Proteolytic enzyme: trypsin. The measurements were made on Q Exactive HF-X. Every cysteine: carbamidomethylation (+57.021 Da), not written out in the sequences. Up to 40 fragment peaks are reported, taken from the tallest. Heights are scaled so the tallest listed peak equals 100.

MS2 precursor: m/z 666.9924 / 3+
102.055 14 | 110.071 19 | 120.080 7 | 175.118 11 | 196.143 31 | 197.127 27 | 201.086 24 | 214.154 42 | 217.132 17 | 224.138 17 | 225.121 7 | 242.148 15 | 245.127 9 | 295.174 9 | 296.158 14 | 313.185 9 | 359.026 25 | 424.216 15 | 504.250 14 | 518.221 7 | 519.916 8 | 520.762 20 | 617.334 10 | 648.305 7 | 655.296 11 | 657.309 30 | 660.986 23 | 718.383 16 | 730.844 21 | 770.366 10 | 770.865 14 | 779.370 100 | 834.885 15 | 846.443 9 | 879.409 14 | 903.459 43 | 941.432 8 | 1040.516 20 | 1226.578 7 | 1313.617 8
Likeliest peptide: QLAEPFSGEHGQTLNTNR, probability 99%
Modified residues: none
Formula: C84H131N27O30
Monoisotopic mass: 1997.9555 Da
Explained intensity: 86%
Bonds covered: 13 of 17
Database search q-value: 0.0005
Order not fixed by the main ion series: Q1-L2, G8-E9, N15-N17
Interpreted peaks: 779.370 -> y14++ | 903.459 -> y8 | 214.154 -> a2 | 657.309 -> y12++ | 201.086 -> AE internal | 660.986 -> precursor-H2O+++ | 730.844 -> y13++ | 520.762 -> y9++ | 1040.516 -> y9 | 110.071 -> imm H | 224.138 -> b2-H2O | 217.132 -> PF-CO internal | 718.383 -> y6 | 834.885 -> y15-H2O++ | 424.216 -> b4-H2O | 242.148 -> b2 | 504.250 -> y4 | 879.409 -> y16++ | 296.158 -> b3-NH3 | 102.055 -> imm E | 770.865 -> y14-H2O++ M+1 | 175.118 -> y1 | 770.366 -> y14-H2O++ | 617.334 -> y5 | 295.174 -> b3-H2O | 313.185 -> b3 | 846.443 -> y7 | 245.127 -> PF internal | 1313.617 -> y12 | 941.432 -> b9-H2O | 648.305 -> y12-H2O++ | 225.121 -> b2-NH3 | 1226.578 -> y11 | 518.221 -> PFSGE internal | 120.080 -> imm F